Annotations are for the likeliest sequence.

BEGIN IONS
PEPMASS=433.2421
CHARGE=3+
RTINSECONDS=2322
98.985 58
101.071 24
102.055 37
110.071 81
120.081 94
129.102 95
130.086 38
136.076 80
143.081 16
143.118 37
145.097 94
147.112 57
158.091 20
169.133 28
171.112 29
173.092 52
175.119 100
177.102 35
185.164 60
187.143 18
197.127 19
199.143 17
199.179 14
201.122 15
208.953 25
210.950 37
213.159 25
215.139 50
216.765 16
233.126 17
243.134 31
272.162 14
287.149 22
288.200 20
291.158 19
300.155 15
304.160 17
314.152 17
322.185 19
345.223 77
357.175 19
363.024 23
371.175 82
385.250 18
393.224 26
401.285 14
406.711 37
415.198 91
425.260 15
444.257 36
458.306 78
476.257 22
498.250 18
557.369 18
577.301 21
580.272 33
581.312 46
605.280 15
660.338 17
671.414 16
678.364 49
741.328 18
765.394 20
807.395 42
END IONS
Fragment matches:
mz,ion
102.055,immonium E
110.071,immonium H
120.081,immonium F
158.091,y1-NH3
175.119,y1
287.149,b2-NH3
288.200,y2
314.152,b4^2
345.223,y3
371.175,b5^2
458.306,y4
498.250,b3
557.369,y5
671.414,y6
741.328,b5
Proposed peptides: {"FRH[Carbamidomethyl]ENVIGIR": 0.50, "[Carbamidomethyl]-FRHENVIGIR": 0.15, "FRHE[Carbamidomethyl]NVIGIR": 0.05}
The peaks do not settle the modification site.

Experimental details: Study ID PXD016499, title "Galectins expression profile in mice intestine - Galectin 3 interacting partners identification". The sample was prepared from Mus musculus. The sample: strain: C57BL/6; material: jejunum enterocytes. The protease here was trypsin. Which fragmentation method? HCD.